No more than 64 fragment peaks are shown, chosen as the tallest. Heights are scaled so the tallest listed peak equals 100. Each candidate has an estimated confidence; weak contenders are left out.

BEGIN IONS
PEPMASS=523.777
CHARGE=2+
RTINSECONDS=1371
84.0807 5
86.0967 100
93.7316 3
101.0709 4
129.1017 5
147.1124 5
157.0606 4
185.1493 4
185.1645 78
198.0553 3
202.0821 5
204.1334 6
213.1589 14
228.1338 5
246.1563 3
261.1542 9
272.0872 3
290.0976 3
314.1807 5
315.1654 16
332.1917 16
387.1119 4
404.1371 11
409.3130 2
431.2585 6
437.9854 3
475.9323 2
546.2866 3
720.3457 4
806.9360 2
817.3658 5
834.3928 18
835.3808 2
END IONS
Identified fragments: 84.0807 (imm. K-NH3), 86.0967 (imm. L/I), 101.0709 (imm. Q), 129.1017 (y1-H2O+), 147.1124 (y1+), 185.1645 (a2+), 202.0821 (internal NS), 204.1334 (y2+), 213.1589 (b2+), 228.1338 (internal IN), 272.0872 (internal SSD-H2O), 290.0976 (internal SSD), 314.1807 (y3-H2O+), 315.1654 (y3-NH3+), 332.1917 (y3+), 404.1371 (internal NSSD), 431.2585 (y4+), 546.2866 (y5+), 720.3457 (y7+), 817.3658 (y8-NH3+), 834.3928 (y8+)
Likeliest peptide: VINSSDVQGK
Chance of being right: 0.99
Modified residues: none; Formula: C43H75N13O17; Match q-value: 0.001

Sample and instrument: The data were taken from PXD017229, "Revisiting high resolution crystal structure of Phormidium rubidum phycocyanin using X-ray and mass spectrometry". The biological source of the sample is Phormidium rubidum A09DM. Recorded for this sample: strain: A09DM; material: purified phycocyanin; extract: Trypsin/Lys-C digest. The peptides come from proteins digested with trypsin. Measured on Q Exactive.